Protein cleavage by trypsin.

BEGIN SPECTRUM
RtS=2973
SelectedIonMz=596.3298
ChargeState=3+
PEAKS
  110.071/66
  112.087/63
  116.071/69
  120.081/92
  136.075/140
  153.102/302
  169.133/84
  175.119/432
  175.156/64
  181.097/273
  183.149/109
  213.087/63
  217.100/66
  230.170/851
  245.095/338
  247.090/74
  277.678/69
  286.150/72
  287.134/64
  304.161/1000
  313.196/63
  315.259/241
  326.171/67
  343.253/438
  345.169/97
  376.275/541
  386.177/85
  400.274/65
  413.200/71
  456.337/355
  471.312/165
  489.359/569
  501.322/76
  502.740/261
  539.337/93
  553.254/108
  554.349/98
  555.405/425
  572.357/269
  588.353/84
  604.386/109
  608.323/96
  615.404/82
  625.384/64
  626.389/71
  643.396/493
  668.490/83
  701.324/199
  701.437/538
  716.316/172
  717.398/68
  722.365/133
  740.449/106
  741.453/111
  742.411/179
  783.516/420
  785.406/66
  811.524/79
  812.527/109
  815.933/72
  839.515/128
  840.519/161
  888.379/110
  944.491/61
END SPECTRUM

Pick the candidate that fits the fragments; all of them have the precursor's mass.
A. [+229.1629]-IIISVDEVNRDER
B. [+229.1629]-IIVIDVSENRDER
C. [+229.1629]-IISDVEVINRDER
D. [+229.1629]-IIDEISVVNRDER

The answer is [+229.1629]-IIVIDVSENRDER, option B.

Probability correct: 90%
Ions assigned: {"imm. R-NH3": 112.09, "y1": 175.12, "cleaved tag": 230.17, "y2-H2O": 286.15, "y2-NH3": 287.13, "y2": 304.16, "a1": 315.26, "b1": 343.25, "y5(2+)": 345.17, "internal NRD": 386.18, "b2": 456.34, "y8(2+)": 502.74, "b3": 555.41, "b4": 668.49, "b11(2+)": 742.41, "b5": 783.52, "y7-NH3": 888.38}